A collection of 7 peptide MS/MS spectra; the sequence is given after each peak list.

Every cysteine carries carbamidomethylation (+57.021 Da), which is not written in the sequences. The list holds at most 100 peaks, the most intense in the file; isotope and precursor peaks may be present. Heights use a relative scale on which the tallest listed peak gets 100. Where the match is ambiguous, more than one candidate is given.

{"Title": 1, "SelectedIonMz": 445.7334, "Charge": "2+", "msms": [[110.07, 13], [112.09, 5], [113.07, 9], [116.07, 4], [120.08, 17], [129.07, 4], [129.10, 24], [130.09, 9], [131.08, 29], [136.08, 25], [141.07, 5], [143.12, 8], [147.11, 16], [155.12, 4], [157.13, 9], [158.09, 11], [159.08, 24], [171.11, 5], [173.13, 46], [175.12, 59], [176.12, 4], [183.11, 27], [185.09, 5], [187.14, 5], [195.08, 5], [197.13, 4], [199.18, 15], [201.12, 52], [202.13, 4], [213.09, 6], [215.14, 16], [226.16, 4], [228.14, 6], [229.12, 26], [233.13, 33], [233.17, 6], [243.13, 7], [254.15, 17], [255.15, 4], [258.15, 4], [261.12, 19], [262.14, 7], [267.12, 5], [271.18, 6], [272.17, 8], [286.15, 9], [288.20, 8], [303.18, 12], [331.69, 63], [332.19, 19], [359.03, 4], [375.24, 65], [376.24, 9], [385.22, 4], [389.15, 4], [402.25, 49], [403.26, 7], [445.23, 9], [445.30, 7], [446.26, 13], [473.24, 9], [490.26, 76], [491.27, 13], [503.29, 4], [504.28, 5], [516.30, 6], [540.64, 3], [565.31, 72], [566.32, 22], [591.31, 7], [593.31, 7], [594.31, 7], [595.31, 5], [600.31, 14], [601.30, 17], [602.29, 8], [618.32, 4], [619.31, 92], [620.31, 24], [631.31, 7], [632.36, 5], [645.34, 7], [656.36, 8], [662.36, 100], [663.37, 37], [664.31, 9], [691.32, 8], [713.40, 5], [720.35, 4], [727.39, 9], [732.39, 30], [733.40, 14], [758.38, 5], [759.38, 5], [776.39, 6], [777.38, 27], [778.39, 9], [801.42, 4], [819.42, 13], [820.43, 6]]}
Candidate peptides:
* LDASESLR	90%
Ions assigned: 112.09 = Imm-R-NH3, 158.09 = y1-NH3, 175.12 = y1, 176.12 = y1 M+1, 201.12 = a2, 202.13 = a2 M+1, 229.12 = b2, 271.18 = y2-NH3, 288.20 = y2, 375.24 = y3, 376.24 = y3 M+1, 504.28 = y4, 591.31 = y5, 777.38 = y7, 778.39 = y7 M+1

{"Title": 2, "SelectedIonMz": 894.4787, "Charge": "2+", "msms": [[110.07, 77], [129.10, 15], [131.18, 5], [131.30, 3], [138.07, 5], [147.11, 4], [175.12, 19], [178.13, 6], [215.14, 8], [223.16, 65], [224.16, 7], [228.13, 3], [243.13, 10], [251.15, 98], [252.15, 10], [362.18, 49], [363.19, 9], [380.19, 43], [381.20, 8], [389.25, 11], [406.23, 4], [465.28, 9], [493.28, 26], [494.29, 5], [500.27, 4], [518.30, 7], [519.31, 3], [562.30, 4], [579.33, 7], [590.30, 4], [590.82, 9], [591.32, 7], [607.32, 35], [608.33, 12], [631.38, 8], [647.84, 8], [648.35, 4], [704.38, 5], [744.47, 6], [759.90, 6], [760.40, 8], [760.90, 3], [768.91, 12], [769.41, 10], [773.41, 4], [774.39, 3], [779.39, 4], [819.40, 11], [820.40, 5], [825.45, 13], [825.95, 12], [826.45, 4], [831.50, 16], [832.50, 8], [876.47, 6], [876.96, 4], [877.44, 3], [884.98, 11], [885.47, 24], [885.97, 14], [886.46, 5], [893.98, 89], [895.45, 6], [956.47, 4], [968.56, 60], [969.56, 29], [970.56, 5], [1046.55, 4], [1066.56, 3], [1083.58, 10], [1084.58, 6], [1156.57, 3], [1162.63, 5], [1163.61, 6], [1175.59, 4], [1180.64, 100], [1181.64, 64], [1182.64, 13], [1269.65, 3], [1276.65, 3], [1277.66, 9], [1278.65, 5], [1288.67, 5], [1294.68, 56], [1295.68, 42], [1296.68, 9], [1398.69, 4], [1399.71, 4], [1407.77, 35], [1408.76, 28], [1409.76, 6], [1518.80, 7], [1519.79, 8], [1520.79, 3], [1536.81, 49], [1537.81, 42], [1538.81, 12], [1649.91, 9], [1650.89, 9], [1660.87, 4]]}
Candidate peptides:
* HLEINPDHSIIETLR picked at isotope +1	90%
Ions assigned: 110.07 = Imm-H, 175.12 = y1, 215.14 = int. TL, 223.16 = a2, 224.16 = a2 M+1, 228.13 = int. IN, 243.13 = int. LE, 251.15 = b2, 252.15 = b2 M+1, 362.18 = b3-H2O, 363.19 = b3-H2O M+1, 380.19 = b3, 381.20 = b3 M+1, 389.25 = y3, 465.28 = a4, 493.28 = b4, 518.30 = y4, 579.33 = a5, 590.30 = b5-NH3, 590.82 = y10^2+, 591.32 = y10^2+ M+1, 607.32 = b5, 608.33 = b5 M+1, 631.38 = y5, 647.84 = y11^2+, 648.35 = y11^2+ M+1, 744.47 = y6, 759.90 = y13-H2O^2+, 760.40 = y13-NH3^2+, 760.90 = y13-NH3^2+ M+1, 768.91 = y13^2+, 769.41 = y13^2+ M+1, 819.40 = b7, 820.40 = b7 M+1, 825.45 = y14^2+, 825.95 = y14^2+ M+1, 826.45 = y14^2+ M+2, 831.50 = y7, 832.50 = y7 M+1, 884.98 = precursor-H2O^2+, 885.47 = precursor-NH3^2+, 885.97 = precursor-NH3^2+ M+1, 886.46 = precursor-NH3^2+ M+2, 893.98 = precursor^2+, 956.47 = b8, 968.56 = y8, 969.56 = y8 M+1, 970.56 = y8 M+2, 1066.56 = y9-NH3, 1083.58 = y9, 1084.58 = y9 M+1, 1156.57 = b10, 1162.63 = y10-H2O, 1163.61 = y10-NH3, 1180.64 = y10, 1181.64 = y10 M+1, 1182.64 = y10 M+2, 1269.65 = b11, 1277.66 = y11-NH3, 1278.65 = y11-NH3 M+1, 1294.68 = y11, 1295.68 = y11 M+1, 1296.68 = y11 M+2, 1398.69 = b12, 1399.71 = b12 M+1, 1407.77 = y12, 1408.76 = y12 M+1, 1409.76 = y12 M+2, 1518.80 = y13-H2O, 1519.79 = y13-NH3, 1520.79 = y13-NH3 M+1, 1536.81 = y13, 1537.81 = y13 M+1, 1538.81 = y13 M+2

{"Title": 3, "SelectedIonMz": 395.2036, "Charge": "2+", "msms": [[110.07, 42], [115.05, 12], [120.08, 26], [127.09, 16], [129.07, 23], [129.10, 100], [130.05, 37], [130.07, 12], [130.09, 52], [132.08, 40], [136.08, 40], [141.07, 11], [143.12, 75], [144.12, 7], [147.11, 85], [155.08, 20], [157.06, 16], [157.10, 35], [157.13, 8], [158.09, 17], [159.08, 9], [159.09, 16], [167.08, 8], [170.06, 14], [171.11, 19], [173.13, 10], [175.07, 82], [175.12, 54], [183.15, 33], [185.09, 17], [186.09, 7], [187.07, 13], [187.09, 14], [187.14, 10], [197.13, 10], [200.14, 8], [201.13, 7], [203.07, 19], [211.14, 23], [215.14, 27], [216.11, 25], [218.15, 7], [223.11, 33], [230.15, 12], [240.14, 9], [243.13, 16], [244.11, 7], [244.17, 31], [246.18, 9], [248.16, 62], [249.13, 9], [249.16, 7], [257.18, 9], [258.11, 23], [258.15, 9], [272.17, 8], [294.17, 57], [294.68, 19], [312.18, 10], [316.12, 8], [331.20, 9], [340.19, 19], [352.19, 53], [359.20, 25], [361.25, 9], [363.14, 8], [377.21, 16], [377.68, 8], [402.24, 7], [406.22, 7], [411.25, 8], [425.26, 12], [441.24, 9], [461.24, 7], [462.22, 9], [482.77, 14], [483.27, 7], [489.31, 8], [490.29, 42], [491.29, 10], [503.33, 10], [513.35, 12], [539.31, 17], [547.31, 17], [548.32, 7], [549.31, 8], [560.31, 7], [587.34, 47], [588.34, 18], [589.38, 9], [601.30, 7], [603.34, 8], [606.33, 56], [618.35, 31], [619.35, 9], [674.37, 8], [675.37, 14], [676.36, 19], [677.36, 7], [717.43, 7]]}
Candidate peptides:
* DSPLETK	99%
Ions assigned: 129.10 = y1-H2O, 130.09 = y1-NH3, 147.11 = y1, 175.07 = a2, 203.07 = b2, 230.15 = y2-H2O, 248.16 = y2, 249.16 = y2 M+1, 294.17 = y5^2+, 294.68 = y5^2+ M+1, 340.19 = int. PLE, 359.20 = y3-H2O, 377.21 = y3, 441.24 = int. PLET, 490.29 = y4, 491.29 = y4 M+1, 587.34 = y5, 588.34 = y5 M+1, 674.37 = y6

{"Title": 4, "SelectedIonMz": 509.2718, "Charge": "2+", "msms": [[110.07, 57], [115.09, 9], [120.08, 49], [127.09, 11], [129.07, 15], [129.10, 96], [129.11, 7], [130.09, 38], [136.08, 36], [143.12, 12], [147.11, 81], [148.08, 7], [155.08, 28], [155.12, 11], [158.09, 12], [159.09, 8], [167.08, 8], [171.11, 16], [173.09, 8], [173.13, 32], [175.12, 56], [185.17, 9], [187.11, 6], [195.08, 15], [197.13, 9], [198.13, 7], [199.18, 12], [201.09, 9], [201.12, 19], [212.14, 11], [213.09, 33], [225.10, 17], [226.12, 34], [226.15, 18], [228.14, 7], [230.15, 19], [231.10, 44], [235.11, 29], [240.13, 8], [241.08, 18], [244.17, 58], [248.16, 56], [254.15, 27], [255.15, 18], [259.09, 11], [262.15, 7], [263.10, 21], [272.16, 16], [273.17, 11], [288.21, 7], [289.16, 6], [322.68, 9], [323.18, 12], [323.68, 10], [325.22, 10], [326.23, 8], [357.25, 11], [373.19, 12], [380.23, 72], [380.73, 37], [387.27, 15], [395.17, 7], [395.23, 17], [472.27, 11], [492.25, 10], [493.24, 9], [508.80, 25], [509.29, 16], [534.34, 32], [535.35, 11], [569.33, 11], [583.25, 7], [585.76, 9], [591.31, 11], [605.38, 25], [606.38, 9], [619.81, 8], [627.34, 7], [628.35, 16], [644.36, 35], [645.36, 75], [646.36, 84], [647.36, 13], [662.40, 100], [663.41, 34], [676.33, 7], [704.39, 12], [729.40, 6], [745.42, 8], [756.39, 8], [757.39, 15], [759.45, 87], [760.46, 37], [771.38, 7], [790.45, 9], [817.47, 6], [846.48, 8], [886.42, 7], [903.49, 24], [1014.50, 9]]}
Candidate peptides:
* EEPGAFVIR	99%
Ions assigned: 120.08 = Imm-F, 129.11 = Imm-R, 158.09 = y1-NH3, 175.12 = y1, 226.12 = int. PGA, 231.10 = a2, 241.08 = b2-H2O, 259.09 = b2, 288.21 = y2, 373.19 = int. PGAF, 380.23 = y7^2+, 380.73 = y7^2+ M+1, 387.27 = y3, 534.34 = y4, 535.35 = y4 M+1, 605.38 = y5, 662.40 = y6, 663.41 = y6 M+1, 759.45 = y7, 760.46 = y7 M+1

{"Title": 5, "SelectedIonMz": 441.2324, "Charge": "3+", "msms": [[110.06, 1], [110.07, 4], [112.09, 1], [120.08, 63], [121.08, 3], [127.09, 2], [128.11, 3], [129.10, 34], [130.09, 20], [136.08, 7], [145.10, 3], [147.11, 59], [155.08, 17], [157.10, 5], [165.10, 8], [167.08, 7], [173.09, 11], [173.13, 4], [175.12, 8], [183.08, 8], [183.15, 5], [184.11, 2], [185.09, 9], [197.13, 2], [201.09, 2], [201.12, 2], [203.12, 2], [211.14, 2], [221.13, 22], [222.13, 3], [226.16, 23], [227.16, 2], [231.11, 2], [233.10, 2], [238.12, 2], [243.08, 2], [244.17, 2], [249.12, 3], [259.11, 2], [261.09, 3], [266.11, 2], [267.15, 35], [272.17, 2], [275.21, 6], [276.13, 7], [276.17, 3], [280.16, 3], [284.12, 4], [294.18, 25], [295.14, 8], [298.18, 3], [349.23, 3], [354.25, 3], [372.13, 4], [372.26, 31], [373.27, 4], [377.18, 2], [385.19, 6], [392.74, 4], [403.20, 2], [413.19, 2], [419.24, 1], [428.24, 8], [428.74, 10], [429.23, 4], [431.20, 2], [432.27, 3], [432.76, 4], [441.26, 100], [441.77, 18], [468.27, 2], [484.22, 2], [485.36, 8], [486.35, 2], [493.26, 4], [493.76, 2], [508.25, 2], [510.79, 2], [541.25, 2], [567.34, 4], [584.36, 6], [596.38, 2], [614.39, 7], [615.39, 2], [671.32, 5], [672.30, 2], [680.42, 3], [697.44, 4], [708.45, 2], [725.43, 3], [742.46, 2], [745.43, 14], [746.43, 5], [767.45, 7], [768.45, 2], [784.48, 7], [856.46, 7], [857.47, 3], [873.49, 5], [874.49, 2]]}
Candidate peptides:
* EATFQMELPKK	99%
Ions assigned: 120.08 = Imm-F, 121.08 = Imm-F M+1, 129.10 = y1-H2O, 130.09 = y1-NH3, 147.11 = y1, 173.09 = a2, 183.08 = b2-H2O, 183.15 = int. LP-CO, 201.09 = b2, 211.14 = int. LP, 221.13 = int. TF-CO, 222.13 = int. TF-CO M+1, 226.16 = int. PK, 227.16 = int. PK M+1, 231.11 = int. TF-H2O, 233.10 = int. ME-CO, 243.08 = int. ME-H2O, 249.12 = int. TF, 261.09 = int. ME, 275.21 = y2, 276.13 = int. FQ, 284.12 = b3-H2O, 354.25 = y3-H2O, 372.26 = y3, 373.27 = y3 M+1, 377.18 = int. TFQ, 428.24 = y7-H2O^2+, 428.74 = y7-NH3^2+, 431.20 = b4-H2O, 510.79 = y8^2+, 596.38 = y5-H2O, 614.39 = y5, 615.39 = y5 M+1, 745.43 = y6, 746.43 = y6 M+1, 856.46 = y7-NH3, 857.47 = y7-NH3 M+1, 873.49 = y7, 874.49 = y7 M+1

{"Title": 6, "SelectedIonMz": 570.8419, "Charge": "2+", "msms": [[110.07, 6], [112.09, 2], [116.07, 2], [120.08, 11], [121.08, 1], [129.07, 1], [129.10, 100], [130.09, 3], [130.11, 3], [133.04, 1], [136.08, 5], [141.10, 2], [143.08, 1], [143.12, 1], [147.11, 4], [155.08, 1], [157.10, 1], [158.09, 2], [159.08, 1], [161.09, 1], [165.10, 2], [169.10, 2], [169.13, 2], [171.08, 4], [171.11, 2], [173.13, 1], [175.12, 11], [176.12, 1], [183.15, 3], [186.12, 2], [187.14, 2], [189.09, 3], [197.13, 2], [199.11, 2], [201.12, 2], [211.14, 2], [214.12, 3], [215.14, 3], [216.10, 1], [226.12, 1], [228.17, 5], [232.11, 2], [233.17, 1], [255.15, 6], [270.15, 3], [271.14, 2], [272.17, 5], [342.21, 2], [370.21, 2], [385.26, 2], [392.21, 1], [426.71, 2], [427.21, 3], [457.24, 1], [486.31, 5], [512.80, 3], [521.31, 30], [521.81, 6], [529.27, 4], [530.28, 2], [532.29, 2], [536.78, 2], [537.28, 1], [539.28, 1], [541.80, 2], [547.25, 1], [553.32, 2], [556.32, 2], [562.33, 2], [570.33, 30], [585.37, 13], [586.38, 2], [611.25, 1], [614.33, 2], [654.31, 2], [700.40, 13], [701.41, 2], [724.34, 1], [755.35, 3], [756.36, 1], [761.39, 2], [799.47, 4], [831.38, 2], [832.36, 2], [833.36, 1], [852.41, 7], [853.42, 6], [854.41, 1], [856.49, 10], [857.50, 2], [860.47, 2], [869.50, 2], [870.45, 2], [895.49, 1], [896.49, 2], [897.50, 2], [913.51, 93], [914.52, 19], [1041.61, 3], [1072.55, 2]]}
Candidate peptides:
* VKGGVDVTLPR	99%
Ions assigned: 112.09 = Imm-R-NH3, 158.09 = y1-NH3, 173.13 = int. VT-CO, 175.12 = y1, 176.12 = y1 M+1, 186.12 = int. KG, 187.14 = int. TL-CO, 197.13 = int. TL-H2O, 201.12 = int. VT, 211.14 = b2-NH3, 214.12 = int. GGV, 215.14 = int. TL, 228.17 = b2, 255.15 = y2-NH3, 270.15 = b6-NH3^2+, 272.17 = y2, 342.21 = b4, 385.26 = y3, 486.31 = y4, 512.80 = y10-NH3^2+, 521.31 = y10^2+, 521.81 = y10^2+ M+1, 539.28 = b6-NH3, 562.33 = precursor-NH3^2+, 585.37 = y5, 586.38 = y5 M+1, 700.40 = y6, 701.41 = y6 M+1, 799.47 = y7, 856.49 = y8, 857.50 = y8 M+1, 896.49 = y9-NH3, 897.50 = y9-NH3 M+1, 913.51 = y9, 914.52 = y9 M+1, 1041.61 = y10

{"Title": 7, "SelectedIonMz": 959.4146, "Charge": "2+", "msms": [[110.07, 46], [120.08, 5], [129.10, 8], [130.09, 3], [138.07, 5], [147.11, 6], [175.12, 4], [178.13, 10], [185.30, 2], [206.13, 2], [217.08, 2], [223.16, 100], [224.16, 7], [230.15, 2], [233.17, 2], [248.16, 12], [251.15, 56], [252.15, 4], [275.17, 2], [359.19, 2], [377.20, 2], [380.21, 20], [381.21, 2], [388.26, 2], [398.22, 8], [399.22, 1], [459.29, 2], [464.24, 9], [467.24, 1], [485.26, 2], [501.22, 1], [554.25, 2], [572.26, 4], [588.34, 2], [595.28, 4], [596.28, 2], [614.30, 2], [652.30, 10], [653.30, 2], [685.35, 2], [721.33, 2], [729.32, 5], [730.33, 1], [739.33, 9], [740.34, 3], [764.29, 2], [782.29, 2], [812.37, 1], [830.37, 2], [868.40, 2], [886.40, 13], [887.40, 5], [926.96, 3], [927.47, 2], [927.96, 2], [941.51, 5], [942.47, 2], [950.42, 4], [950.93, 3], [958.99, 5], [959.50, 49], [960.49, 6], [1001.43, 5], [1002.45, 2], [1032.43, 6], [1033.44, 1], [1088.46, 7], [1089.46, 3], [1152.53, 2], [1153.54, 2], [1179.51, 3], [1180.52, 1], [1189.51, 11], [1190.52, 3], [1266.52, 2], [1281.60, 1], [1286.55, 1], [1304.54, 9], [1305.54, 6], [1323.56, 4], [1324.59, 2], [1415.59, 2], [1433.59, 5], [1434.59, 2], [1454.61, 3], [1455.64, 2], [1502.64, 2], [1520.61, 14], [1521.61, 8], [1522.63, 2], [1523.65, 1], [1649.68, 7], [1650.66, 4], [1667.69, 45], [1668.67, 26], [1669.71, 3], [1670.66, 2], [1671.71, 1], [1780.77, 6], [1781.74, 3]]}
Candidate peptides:
* HIFSEDTSDFSGMSETK	99%
Ions assigned: 110.07 = Imm-H, 120.08 = Imm-F, 129.10 = y1-H2O, 130.09 = y1-NH3, 147.11 = y1, 217.08 = int. SE, 223.16 = a2, 224.16 = a2 M+1, 230.15 = y2-H2O, 248.16 = y2, 251.15 = b2, 252.15 = b2 M+1, 359.19 = y3-H2O, 377.20 = y3, 380.21 = b3-H2O, 381.21 = b3-H2O M+1, 398.22 = b3, 399.22 = b3 M+1, 464.24 = y4, 467.24 = b4-H2O, 485.26 = b4, 501.22 = y9^2+, 595.28 = y5, 596.28 = y5 M+1, 614.30 = b5, 652.30 = y6, 653.30 = y6 M+1, 721.33 = y7-H2O, 729.32 = b6, 739.33 = y7, 740.34 = y7 M+1, 812.37 = b7-H2O, 830.37 = b7, 868.40 = y8-H2O, 886.40 = y8, 887.40 = y8 M+1, 950.42 = precursor-H2O^2+, 950.93 = precursor-H2O^2+ M+1, 1001.43 = y9, 1032.43 = b9, 1033.44 = b9 M+1, 1088.46 = y10, 1089.46 = y10 M+1, 1179.51 = b10, 1180.52 = b10 M+1, 1189.51 = y11, 1190.52 = y11 M+1, 1266.52 = b11, 1304.54 = y12, 1305.54 = y12 M+1, 1323.56 = b12, 1433.59 = y13, 1434.59 = y13 M+1, 1454.61 = b13, 1520.61 = y14, 1521.61 = y14 M+1, 1649.68 = y15-H2O, 1667.69 = y15, 1670.66 = b15, 1780.77 = y16

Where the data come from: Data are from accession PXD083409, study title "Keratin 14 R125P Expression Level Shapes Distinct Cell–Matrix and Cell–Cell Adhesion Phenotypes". The biological source of the sample is Homo sapiens. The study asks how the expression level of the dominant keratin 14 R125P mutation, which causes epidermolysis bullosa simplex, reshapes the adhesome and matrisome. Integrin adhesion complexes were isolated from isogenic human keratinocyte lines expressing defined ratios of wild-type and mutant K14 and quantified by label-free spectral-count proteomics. Digestion protease: trypsin. Analysis was carried out on Q Exactive HF.